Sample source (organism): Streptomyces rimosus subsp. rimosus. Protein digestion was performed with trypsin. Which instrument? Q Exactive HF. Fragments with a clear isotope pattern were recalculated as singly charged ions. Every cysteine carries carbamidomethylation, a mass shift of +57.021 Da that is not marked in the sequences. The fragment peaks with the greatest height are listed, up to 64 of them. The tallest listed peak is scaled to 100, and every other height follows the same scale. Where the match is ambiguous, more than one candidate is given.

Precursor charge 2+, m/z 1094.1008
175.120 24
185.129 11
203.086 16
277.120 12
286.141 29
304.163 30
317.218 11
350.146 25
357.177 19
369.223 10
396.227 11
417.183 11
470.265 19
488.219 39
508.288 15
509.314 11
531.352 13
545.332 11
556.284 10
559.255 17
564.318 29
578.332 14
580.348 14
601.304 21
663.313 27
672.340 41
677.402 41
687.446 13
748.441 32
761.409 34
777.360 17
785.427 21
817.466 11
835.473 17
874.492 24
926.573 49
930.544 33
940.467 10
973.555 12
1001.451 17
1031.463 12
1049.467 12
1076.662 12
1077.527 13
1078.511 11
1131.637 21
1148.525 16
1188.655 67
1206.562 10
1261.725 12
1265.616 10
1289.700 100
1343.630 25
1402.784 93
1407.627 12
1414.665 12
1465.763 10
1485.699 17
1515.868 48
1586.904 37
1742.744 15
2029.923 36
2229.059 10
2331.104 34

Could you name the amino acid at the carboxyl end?
Lysine (K).

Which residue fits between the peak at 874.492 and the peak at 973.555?
A gap of 99.063 fits valine (V), residue mass 99.068.

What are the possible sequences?
AMLGDIAILTGGTVISEEVGLK, probability 0.99

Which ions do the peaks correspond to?
y3+ = 317.22, y5+ = 545.33, y7+ = 761.41, y8+ = 874.49, y9+ = 973.56, y11+ = 1131.64, y12+ = 1188.66, y13+ = 1289.70, y14+ = 1402.78, y15+ = 1515.87, y16+ = 1586.90, b2+ = 203.09, b5+ = 488.22, b6+ = 601.30, b7+ = 672.34, b8+ = 785.43, internal IA = 185.13, internal LGD = 286.14, internal GDIA = 357.18, internal MLGD = 417.18